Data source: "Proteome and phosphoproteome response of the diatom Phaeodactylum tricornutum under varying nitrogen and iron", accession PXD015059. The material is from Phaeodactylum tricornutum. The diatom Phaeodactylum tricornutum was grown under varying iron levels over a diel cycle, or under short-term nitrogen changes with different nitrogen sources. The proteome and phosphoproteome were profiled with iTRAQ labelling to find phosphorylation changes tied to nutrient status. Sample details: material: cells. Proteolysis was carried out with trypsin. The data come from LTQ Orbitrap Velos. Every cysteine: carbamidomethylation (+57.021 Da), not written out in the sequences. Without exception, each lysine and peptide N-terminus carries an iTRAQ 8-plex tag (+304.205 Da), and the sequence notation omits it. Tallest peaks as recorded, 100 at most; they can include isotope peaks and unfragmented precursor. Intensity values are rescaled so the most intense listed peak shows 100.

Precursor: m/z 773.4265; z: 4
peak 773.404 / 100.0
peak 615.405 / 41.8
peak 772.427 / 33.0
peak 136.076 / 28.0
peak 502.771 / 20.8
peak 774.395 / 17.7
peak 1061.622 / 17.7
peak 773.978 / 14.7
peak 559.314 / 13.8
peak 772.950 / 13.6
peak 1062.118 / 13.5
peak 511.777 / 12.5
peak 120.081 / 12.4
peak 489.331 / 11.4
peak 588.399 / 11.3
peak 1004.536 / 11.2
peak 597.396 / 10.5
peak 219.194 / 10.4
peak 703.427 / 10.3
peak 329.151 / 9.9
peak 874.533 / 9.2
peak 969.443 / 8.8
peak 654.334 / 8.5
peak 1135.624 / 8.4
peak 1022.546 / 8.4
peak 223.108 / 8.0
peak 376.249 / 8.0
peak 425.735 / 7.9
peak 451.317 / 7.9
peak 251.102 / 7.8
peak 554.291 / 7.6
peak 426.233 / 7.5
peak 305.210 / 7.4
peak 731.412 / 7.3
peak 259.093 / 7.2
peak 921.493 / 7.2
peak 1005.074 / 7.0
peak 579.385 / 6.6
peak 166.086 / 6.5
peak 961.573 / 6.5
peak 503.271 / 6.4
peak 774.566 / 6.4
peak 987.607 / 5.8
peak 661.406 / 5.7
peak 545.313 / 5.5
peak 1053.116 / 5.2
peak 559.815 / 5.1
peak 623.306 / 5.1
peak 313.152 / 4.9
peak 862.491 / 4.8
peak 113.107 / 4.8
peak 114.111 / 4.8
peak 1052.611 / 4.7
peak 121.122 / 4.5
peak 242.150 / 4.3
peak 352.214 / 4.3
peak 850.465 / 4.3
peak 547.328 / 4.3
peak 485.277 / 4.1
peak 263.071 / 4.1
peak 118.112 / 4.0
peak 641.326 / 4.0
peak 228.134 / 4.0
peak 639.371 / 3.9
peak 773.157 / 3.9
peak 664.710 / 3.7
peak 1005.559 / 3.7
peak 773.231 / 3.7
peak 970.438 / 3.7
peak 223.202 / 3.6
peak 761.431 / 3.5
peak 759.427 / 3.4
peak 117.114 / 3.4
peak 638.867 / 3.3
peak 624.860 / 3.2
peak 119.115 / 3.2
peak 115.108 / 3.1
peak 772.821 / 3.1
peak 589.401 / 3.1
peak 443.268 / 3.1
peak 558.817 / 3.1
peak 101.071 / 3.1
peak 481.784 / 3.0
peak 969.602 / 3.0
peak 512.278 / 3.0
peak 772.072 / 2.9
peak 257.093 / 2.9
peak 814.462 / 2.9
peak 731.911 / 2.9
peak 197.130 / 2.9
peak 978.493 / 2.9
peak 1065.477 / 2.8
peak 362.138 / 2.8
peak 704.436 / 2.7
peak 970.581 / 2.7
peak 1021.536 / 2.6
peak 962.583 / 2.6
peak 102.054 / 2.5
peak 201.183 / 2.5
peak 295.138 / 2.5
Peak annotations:
101.071  immonium Q
113.107  tag reporter
114.111  tag reporter
115.108  tag reporter
117.114  tag reporter
118.112  tag reporter
119.115  tag reporter
121.122  tag reporter
136.076  immonium Y
166.086  y1
295.138  internal PTN-H2O
305.210  intact tag
313.152  internal PTN
329.151  y2
362.138  internal VDM[+15.9949]
376.249  b1
426.233  internal IPTN
489.331  b2
554.291  internal PTNLQ
588.399  b3
589.401  b3 13C
641.326  internal PTNLQS
703.427  b4
704.436  b4 13C
850.465  b5
921.493  b6
1004.536  b7-H2O
1005.074  b13^2
1022.546  b7
1052.611  b14-H2O^2
1053.116  b14-H2O^2 13C
1061.622  b14^2
1062.118  b14^2 13C
1135.624  b8
Putative peptide: ALVDM[+15.9949]ATLLNVDKIPTNLQSYF (0.99)
Modifications: oxidation on M5
Chemical formula: C126[13C]14H228N32[15N]2O41S
Calculated monoisotopic mass: 3089.6932 Da
Precursor mass error: -5.3 ppm
Bond coverage: 12 of 21
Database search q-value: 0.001
From protein: Diacylglycerol O-acyltransferase (PTTT1_LOCUS16220, A0A8J9X3I4)
Position in protein: 483-504
Organism: Phaeodactylum tricornutum
Neutral mass: 3089.677 Da
Residues whose order the peaks leave open: L9-K13, P15-S20